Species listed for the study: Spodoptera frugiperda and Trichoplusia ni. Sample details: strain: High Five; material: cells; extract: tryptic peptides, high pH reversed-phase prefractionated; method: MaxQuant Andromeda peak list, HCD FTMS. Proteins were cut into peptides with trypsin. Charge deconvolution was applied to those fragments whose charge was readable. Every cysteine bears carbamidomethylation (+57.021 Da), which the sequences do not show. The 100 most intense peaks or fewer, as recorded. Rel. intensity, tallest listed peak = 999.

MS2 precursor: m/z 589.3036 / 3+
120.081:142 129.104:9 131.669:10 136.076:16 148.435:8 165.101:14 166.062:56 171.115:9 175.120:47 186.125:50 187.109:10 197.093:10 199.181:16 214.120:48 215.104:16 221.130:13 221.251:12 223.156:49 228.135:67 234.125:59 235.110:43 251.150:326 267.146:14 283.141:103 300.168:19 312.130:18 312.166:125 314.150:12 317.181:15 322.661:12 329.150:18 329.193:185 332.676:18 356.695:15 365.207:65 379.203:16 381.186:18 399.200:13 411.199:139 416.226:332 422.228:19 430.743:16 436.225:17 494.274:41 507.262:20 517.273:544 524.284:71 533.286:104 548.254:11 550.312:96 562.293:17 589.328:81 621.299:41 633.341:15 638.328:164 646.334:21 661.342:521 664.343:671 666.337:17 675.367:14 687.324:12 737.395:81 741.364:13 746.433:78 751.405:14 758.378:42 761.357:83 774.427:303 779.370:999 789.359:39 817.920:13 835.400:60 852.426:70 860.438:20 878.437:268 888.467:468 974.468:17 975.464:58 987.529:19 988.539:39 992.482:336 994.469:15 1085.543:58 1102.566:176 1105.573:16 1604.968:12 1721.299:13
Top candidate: LHPGQQLNVDFTSPGR (near certain)
Elemental formula: C77H120N24O24
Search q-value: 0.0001
Precursor neutral mass: 1764.889 Da
Order not shown by the fragments: L1-H2, P3-Q5, P14-G15
Identified fragments: 120.08 (imm F), 165.10 (y3++), 175.12 (y1+), 186.13 (internal-NV-CO), 187.11 (internal-VD-CO), 214.12 (internal-NV), 215.10 (internal-VD), 223.16 (a2+), 228.14 (internal-LN), 251.15 (b2+), 267.15 (b5++), 283.14 (internal-PGQ), 312.17 (y3-NH3+), 322.66 (b6-NH3++), 329.19 (y3+), 332.68 (y6++), 379.20 (b7-NH3++), 381.19 (y7-H2O++), 399.20 (y4-NH3+), 411.20 (internal-PGQQ), 416.23 (y4+), 436.23 (b8-NH3++), 494.27 (b9++), 517.27 (y5+), 524.28 (internal-PGQQL), 533.29 (b5+), 638.33 (internal-PGQQLN), 646.33 (y6-H2O+), 661.34 (b6+), 664.34 (y6+), 746.43 (a7+), 758.38 (y14++), 761.36 (y7-H2O+), 774.43 (b7+), 779.37 (y7+), 878.44 (y8+), 888.47 (b8+), 974.47 (y9-H2O+), 987.53 (b9+), 992.48 (y9+), 1085.54 (b10-NH3+), 1102.57 (b10+), 1105.57 (y10+)